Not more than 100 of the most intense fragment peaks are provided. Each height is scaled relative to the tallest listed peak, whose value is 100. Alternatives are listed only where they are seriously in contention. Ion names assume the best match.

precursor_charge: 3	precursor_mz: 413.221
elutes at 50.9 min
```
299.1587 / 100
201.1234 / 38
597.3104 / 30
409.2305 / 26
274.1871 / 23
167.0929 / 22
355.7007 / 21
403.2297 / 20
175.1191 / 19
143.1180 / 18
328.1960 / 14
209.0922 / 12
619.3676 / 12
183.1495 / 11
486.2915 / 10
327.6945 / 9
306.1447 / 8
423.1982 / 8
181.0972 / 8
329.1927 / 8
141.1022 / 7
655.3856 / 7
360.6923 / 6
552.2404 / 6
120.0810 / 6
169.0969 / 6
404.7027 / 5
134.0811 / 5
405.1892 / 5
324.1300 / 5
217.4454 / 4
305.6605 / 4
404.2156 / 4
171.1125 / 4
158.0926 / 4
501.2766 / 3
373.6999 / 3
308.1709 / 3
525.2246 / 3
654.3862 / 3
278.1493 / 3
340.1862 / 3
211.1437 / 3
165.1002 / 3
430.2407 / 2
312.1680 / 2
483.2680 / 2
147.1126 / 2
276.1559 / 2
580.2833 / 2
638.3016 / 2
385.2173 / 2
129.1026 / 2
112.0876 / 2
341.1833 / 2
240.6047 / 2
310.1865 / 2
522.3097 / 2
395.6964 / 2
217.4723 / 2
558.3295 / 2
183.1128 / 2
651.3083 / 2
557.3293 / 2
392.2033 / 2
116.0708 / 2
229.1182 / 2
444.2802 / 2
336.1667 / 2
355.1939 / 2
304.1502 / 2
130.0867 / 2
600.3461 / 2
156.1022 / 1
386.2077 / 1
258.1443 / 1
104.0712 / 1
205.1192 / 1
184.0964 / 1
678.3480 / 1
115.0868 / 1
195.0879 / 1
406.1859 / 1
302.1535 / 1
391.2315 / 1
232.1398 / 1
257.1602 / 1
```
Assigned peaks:
immonium R-NH3 112.0876
y1-NH3 158.0926
y3++ 165.1002
y1 175.1191
y2 232.1398
y3-NH3 312.1680
y3 329.1927
y4 430.2407
y5-H2O 483.2680
y5 501.2766
b4 525.2246
y6 600.3461
b5 638.3016
Peptide: [+57.0215]-GC[+57.0215]HLLVATPGR
Confidence: very low
Other candidates: GC[+57.0215]H[+57.0215]LLVATPGR - very low
Measured neutral mass: 1236.641 Da

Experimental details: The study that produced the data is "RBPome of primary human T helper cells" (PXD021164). The biological source of the sample is Homo sapiens. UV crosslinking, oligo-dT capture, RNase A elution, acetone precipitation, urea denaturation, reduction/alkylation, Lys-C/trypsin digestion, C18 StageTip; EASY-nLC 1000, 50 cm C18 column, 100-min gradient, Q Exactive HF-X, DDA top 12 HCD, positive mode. Experimental condition: material: induced regulatory CD4+ T cells; treatment: UV crosslinking; extract: oligo-dT RNA interactome capture eluate, RNase treated. Digestion enzyme: trypsin. Fragmentation = HCD.